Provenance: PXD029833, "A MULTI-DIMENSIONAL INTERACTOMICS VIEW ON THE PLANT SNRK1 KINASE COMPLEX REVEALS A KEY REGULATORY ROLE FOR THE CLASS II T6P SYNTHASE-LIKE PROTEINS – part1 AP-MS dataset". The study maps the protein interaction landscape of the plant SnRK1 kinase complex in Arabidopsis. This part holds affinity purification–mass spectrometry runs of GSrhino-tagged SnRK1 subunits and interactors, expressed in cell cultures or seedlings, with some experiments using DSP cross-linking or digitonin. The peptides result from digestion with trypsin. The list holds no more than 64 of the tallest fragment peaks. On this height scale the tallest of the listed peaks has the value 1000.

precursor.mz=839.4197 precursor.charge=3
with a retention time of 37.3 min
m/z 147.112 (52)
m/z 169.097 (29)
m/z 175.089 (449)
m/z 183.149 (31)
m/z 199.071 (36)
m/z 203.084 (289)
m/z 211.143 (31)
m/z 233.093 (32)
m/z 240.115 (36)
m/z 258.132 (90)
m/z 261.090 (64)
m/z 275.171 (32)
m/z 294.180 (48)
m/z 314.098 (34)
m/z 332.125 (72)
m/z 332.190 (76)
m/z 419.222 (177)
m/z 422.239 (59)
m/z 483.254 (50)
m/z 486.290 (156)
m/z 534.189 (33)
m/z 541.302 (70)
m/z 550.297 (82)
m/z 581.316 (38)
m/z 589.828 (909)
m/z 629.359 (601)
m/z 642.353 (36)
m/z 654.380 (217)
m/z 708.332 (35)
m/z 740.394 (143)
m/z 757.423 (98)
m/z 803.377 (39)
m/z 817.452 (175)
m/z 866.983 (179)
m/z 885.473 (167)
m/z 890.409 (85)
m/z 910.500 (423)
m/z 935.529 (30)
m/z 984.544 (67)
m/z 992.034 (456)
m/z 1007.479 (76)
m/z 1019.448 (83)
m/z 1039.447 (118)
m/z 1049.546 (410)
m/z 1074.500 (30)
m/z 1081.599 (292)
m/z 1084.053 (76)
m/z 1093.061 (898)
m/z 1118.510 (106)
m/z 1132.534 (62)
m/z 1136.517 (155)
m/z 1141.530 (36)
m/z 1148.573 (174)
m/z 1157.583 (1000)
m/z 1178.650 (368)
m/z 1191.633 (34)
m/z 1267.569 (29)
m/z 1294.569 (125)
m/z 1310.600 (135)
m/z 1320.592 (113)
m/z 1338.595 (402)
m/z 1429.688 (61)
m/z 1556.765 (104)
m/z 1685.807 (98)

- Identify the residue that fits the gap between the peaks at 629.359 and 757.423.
  Spacing 128.064 -> glutamine (Q), residue mass 128.059.

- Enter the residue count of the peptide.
  The peptide is 23 residues long.

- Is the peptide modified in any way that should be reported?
  No, there is none to report.

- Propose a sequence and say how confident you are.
  AMESDYSVRPTTPPVQQPLSGQK
Reliability: very high, 99%
Alternative assignments: none in contention

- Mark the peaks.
  y1 147.11 | a2 175.09 | PL-CO internal 183.15 | b2 203.08 | PL internal 211.14 | ME-CO internal 233.09 | ME internal 261.09 | y2 275.17 | PPV internal 294.18 | b3 332.13 | y3 332.19 | y4 419.22 | PPVQ internal 422.24 | PLSGQ internal 483.25 | b5 534.19 | y10++ 541.30 | PPVQQ internal 550.30 | y11-NH3++ 581.32 | y11++ 589.83 | y6 629.36 | y7-NH3 740.39 | y7 757.42 | y15++ 817.45 | y16++ 866.98 | y8 885.47 | y17++ 910.50 | y9 984.54 | y18++ 992.03 | b9 1039.45 | y19++ 1049.55 | y10 1081.60 | y20-H2O++ 1084.05 | y20++ 1093.06 | y21-H2O++ 1148.57 | y21++ 1157.58 | y11 1178.65 | a12 1310.60 | b12-H2O 1320.59 | b12 1338.60

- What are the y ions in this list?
  y1, y2, y3, y4, y6, y7, y8, y9, y10, y11, y15, y16, y17, y18, y19, y20 and y21.

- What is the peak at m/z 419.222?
  At m/z 419.222: y4, corresponding to the last 4 residues (SGQK), charge 1+.